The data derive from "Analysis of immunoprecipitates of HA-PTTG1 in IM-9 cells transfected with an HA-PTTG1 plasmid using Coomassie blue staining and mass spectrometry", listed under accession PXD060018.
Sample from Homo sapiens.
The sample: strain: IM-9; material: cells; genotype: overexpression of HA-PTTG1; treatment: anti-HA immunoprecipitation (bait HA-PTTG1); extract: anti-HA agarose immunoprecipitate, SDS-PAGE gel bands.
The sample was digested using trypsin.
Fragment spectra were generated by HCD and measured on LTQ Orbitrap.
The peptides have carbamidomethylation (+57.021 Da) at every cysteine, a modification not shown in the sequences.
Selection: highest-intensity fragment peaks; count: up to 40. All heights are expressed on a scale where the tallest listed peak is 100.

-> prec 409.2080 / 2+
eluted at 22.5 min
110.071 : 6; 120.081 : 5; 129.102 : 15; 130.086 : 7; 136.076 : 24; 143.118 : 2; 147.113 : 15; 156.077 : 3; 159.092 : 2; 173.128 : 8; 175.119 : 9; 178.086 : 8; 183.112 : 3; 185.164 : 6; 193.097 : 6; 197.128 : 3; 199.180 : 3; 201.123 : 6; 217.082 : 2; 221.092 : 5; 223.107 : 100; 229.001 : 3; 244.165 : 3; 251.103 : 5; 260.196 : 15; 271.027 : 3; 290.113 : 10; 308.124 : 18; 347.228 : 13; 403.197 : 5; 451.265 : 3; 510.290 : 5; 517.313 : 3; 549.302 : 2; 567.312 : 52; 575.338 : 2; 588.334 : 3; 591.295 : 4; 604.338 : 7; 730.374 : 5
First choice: SYGYSLK
Conf.: 99%
Elemental formula: C38H56N8O12
Theoretical neutral mass: 816.4018 Da
Bonds covered: 6 of 6
Organism: Homo sapiens
Peptide ends: one end was not made by the enzyme
Order taken from the database: none
Fragment ions:
y1-H2O: 129.10
y1-NH3: 130.09
Y immonium: 136.08
y1: 147.11
int(SL-CO): 173.13
int(SL-H2O): 183.11
int(YG-CO): 193.10
int(SL): 201.12
int(YG): 221.09
a2: 223.11
b2: 251.10
y2: 260.20
b3-H2O: 290.11
b3: 308.12
y3: 347.23
y4: 510.29
y5-H2O: 549.30
y5: 567.31
y6: 730.37